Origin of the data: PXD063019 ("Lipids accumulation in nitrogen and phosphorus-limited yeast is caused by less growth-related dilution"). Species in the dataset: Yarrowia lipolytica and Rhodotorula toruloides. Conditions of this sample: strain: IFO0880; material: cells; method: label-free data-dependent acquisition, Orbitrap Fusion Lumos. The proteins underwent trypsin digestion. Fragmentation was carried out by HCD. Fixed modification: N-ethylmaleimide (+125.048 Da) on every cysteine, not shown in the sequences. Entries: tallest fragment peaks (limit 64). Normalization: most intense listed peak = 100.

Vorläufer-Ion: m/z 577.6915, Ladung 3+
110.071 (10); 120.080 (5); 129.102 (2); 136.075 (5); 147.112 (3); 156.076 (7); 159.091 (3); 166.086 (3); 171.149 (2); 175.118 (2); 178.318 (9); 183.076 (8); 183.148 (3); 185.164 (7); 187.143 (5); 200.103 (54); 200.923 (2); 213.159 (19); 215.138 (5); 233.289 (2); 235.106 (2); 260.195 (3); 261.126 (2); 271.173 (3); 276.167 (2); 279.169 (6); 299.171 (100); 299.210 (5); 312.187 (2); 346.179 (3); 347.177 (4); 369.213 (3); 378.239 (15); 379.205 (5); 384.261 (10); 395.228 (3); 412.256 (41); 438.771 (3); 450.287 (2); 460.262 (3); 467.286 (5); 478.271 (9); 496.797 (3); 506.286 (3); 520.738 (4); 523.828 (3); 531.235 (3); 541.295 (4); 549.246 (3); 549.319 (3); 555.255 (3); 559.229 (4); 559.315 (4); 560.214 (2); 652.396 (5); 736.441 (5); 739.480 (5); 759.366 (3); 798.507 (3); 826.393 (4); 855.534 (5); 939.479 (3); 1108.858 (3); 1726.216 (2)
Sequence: RVVALVTHGILSGPALK [0.90]
Chemical formula: C79H139N23O20; Calculated mass: 1730.0567 Da; Intensity explained: 13%; Cleavages seen: 7 of 16; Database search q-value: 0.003
Annotation:
- H immonium, 110.071
- b2-NH3^2, 120.080
- y1-H2O, 129.102
- y1, 147.112
- y2, 260.195
- b8^2, 438.771
- b9^2, 467.286
- y10^2, 496.797
- b10^2, 523.828
- b13^2, 652.396
- b15^2, 736.441
- b7, 739.480
- y8, 798.507
- y9, 855.534